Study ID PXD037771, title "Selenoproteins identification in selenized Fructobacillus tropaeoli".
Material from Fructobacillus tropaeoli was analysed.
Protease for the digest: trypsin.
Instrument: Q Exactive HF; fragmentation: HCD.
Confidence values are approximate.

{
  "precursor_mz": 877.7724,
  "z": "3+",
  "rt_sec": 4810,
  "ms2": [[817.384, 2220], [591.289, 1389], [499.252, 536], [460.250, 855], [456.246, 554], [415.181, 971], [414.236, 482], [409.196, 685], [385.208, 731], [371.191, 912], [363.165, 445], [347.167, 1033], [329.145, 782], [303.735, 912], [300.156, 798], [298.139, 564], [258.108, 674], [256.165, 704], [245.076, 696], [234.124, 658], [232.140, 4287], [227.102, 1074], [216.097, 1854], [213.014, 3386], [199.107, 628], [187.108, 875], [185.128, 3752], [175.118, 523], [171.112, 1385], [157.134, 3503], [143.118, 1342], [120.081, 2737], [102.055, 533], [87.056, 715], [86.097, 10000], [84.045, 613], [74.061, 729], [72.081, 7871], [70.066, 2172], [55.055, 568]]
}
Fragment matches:
* 175.118 = y1
* 232.140 = y2
* 347.167 = y3
* 460.250 = y4
* 591.289 = y5
* 817.384 = y7
* 409.196 = y7^2
* 185.128 = b2
* 256.165 = b3
* 371.191 = b4
* 499.252 = b6
* 157.134 = a2
* 143.118 = internal GL-CO
* 171.112 = internal GL
* 199.107 = internal PE-CO
* 216.097 = internal TN
* 227.102 = internal PE
* 245.076 = internal ED
* 258.108 = internal ADA
* 300.156 = internal LAD
* 363.165 = internal TNF
* 385.208 = internal GLDV
* 415.181 = internal GIED
* 70.066 = Imm-P
* 72.081 = Imm-V
* 74.061 = Imm-T
* 84.045 = Imm-E-H2O
* 86.097 = Imm-L/I
* 87.056 = Imm-N
* 102.055 = Imm-E
* 120.081 = Imm-F
Hits:
* ALADAGLDVIGIEDVTNFPEMLDGR (90%)
Modified residues: none
Chemical formula: C114H183N29O40S
Precursor error: +2.1 ppm
Intensity explained: 87%
Bond coverage: 10 of 24
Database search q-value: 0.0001
Precursor neutral mass: 2630.295 Da
Order taken from the database: A1-L2, A5-G6, L7-F18, P19-E20